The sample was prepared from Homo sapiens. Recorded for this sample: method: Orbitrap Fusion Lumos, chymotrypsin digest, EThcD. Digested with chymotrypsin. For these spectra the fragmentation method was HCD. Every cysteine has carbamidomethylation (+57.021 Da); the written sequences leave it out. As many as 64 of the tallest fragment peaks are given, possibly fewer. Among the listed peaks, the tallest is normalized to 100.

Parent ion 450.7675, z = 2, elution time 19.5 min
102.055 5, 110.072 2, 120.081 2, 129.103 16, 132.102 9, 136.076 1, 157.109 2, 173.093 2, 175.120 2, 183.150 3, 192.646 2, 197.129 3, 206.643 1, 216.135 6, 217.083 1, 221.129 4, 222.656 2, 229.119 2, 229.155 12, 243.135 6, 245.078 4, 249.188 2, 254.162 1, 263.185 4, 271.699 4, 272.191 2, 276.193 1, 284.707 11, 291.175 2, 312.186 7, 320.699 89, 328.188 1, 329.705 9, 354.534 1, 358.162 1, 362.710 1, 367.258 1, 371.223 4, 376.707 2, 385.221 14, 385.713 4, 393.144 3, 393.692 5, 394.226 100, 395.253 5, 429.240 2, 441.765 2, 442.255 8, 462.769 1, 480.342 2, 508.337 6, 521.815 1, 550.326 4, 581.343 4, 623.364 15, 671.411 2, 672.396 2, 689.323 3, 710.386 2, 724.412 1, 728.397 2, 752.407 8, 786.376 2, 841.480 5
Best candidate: RRVLDEL 0.45; else RRVLDEI 0.45
I/L variants: identical fragment masses.
Peak assignments for the first candidate:
y1 132.102
b4^2 263.185
b5^2 320.699
b6^2 385.221
y2-18 243.135
y3-18 358.162
b3-17 395.253
b4-17 508.337
b5-17 623.364
b5-17^2 312.186
b6-17 752.407
b6-17^2 376.707
p-18^2 441.765
p-17^2 442.255
int DE-28 217.083
int LD 229.119
int DE 245.078
int VLD 328.188
immonium E 102.055